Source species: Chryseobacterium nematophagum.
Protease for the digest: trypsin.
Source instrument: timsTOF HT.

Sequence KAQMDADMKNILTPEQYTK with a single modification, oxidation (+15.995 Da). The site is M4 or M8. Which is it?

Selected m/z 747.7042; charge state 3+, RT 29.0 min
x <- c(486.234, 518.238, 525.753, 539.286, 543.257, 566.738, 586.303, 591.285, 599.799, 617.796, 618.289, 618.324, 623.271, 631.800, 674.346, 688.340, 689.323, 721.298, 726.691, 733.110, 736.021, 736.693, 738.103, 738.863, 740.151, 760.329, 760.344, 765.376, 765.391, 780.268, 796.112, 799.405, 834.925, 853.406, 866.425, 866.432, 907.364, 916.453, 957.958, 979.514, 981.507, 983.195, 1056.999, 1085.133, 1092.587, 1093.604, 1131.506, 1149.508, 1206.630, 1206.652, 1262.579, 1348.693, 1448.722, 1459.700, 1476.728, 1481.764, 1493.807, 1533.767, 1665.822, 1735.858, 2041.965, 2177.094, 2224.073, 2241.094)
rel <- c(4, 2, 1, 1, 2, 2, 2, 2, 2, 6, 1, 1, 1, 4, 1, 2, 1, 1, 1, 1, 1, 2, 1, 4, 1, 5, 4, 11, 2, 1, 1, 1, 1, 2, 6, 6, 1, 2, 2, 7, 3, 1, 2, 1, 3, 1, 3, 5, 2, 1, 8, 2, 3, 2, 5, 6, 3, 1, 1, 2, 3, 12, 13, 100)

For b7 at 760.329 and y12 at 1481.764, M8 gives a match and placement on M4 gives none. M8 carries the modification: KAQMDADM(ox)KNILTPEQYTK.

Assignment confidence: confident
Matched peaks:
- y4, 539.286
- y6, 765.376
- y7, 866.425
- y8, 979.514
- y9, 1092.587
- y10, 1206.630
- y12, 1481.764
- y17, 2041.965
- y18 2+, 1056.999
- b7, 760.329
- b8, 907.364
- b9 2+, 518.238
- b10, 1149.508
- b11, 1262.579
- b11 2+, 631.800
- b12 2+, 688.340
- b13, 1476.728
- b13 2+, 738.863
- b10-H2O, 1131.506
- b10-NH3 2+, 566.738
- b13-NH3, 1459.700
- a13, 1448.722
- p, 2241.094